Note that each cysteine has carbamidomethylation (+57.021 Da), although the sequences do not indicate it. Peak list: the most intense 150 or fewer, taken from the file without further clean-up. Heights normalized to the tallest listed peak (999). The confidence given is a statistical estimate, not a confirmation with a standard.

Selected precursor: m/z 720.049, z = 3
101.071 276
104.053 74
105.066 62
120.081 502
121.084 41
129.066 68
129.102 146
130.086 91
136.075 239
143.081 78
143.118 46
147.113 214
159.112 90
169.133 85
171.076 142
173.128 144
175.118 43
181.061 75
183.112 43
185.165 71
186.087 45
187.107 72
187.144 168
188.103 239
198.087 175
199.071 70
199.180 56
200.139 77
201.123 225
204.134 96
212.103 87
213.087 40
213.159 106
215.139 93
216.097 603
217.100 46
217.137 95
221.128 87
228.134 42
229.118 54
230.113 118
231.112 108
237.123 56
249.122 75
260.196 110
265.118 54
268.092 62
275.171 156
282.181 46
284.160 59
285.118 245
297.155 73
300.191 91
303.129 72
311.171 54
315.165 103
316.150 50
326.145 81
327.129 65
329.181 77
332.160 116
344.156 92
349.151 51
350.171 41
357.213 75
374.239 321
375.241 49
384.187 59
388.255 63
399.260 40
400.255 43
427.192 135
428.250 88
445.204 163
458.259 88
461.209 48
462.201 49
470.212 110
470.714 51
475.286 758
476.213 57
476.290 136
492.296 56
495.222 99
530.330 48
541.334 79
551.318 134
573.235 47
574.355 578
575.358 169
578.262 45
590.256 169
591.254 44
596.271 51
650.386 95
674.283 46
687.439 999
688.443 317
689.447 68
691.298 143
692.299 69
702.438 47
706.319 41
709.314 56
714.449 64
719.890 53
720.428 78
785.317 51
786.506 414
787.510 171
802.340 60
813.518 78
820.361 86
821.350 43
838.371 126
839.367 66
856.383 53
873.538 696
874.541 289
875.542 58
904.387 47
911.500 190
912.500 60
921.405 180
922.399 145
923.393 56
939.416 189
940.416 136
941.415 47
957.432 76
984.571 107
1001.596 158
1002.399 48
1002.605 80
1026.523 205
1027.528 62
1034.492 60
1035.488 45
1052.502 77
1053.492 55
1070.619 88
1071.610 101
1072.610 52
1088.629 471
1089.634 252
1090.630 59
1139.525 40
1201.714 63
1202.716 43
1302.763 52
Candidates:
1) NTQTYTFTISQSVLVTNLK [almost certain, 99%]
Chemical formula: C96H156N24O32; Monoisotopic mass: 2157.1317 Da; Explained intensity: 77%; Backbone bonds with an ion: 16 of 18; Neutral mass: 2157.125 Da
Fragment matches: 101.071 is immonium Q, 120.081 is immonium F, 121.084 is immonium F+i, 129.102 is y(1)-H2O, 130.086 is y(1)-NH3, 136.075 is immonium Y, 147.113 is y(1), 159.112 is int(SV-CO), 173.128 is int(IS-CO), 183.112 is int(IS-H2O), 185.165 is int(VL-CO), 187.107 is int(SV), 187.144 is int(TI-CO), 188.103 is a(2), 198.087 is b(2)-H2O, 199.071 is b(2)-NH3, 200.139 is int(NL-CO), 201.123 is int(IS), 212.103 is int(TQ-H2O), 213.159 is int(VL), 215.139 is int(TI), 216.097 is b(2), 217.100 is b(2)+i, 221.128 is int(TF-CO), 228.134 is int(NL), 230.113 is int(TQ), 231.112 is int(TF-H2O), 237.123 is int(TY-CO), 249.122 is int(TF), 260.196 is y(2), 265.118 is int(TY), 282.181 is int(SVL-H2O), 285.118 is int(SQS-H2O), 297.155 is int(QSV-H2O), 300.191 is int(SVL), 303.129 is int(SQS), 311.171 is int(ISQ-H2O), 315.165 is int(QSV), 326.145 is b(3)-H2O, 327.129 is b(3)-NH3, 329.181 is int(ISQ), 332.160 is int(TFT-H2O), 344.156 is b(3), 350.171 is int(TFT), 357.213 is y(3)-NH3, 374.239 is y(3), 375.241 is y(3)+i, 399.260 is int(SVLV), 427.192 is b(4)-H2O, 428.250 is int(QSVL), 445.204 is b(4), 458.259 is y(4)-NH3, 475.286 is y(4), 476.290 is y(4)+i, 492.296 is y(9)-H2O^2, 574.355 is y(5), 575.358 is y(5)+i, 590.256 is b(5)-H2O, 591.254 is b(5)-H2O+i, 687.439 is y(6), 688.443 is y(6)+i, 689.447 is y(6)+2i, 691.298 is b(6)-H2O, 692.299 is b(6)-H2O+i, 709.314 is b(6), 786.506 is y(7), 787.510 is y(7)+i, 838.371 is b(7)-H2O, 839.367 is b(7)-H2O+i, 856.383 is b(7), 873.538 is y(8), 874.541 is y(8)+i, 875.542 is y(8)+2i, 939.416 is b(8)-H2O, 940.416 is b(8)-H2O+i, 941.415 is b(8)-H2O+2i, 957.432 is b(8), 984.571 is y(9)-NH3, 1001.596 is y(9), 1002.605 is y(9)+i, 1052.502 is b(9)-H2O, 1070.619 is y(10)-H2O, 1071.610 is y(10)-NH3, 1072.610 is y(10)-NH3+i, 1088.629 is y(10), 1089.634 is y(10)+i, 1090.630 is y(10)+2i, 1139.525 is b(10)-H2O, 1201.714 is y(11), 1202.716 is y(11)+i, 1302.763 is y(12)

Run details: Source species: Homo sapiens. Proteolysis was carried out with trypsin. Method used for fragmentation: HCD.